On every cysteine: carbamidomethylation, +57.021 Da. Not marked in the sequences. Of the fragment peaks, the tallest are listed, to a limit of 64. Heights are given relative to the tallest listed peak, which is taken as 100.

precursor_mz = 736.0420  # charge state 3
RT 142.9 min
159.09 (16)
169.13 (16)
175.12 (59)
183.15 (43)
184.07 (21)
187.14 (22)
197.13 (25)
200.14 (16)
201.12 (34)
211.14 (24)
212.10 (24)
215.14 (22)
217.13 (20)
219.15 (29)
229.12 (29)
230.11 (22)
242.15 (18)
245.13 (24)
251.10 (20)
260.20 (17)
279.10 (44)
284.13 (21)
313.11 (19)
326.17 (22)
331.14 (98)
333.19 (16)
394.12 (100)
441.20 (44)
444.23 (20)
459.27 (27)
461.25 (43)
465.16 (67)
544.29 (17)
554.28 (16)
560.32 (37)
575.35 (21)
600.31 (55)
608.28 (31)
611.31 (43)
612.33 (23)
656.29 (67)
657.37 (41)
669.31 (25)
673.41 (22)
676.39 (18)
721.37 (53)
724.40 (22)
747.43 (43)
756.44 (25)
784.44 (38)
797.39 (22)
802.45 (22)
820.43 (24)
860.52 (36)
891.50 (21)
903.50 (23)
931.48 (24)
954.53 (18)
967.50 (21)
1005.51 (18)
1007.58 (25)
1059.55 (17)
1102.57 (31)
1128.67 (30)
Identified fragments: [(175.12, "y1 +R"), (459.27, "y4 +GNL"), (560.32, "y5 +T"), (673.41, "y6 +L"), (802.45, "y7 +E"), (931.48, "y8 +E"), (1059.55, "y9 +Q"), (784.44, "y7-H2O"), (219.15, "a2")]
Rank 1: FVDAEDPFLLQEELTGNLR
Estimated confidence: probable
Molecular formula: C99H152N24O33
Explained intensity: 14%
Cleavages seen: 7 of 18
From protein: Ribosome biogenesis protein NOP53 (Y39B6A.33, Q9NEU5)
Location: 363-381
Taxon: Caenorhabditis elegans
Residues the ladder does not order: F1-L10, G16-L18

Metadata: The study covers Caenorhabditis elegans and Homo sapiens. The study examines how metazoan cells clear proteins made by stop codon readthrough into the 3′UTR, involving the BAG6 chaperone complex and the ribosome collision sensor GCN1. Proteomics covers affinity pull-downs (GFP-Trap interactome and mRNA pull-down of a YFP reporter) from C. elegans and samples from human HEK293 cells. enzyme=trypsin. Measured on Q Exactive HF (HCD).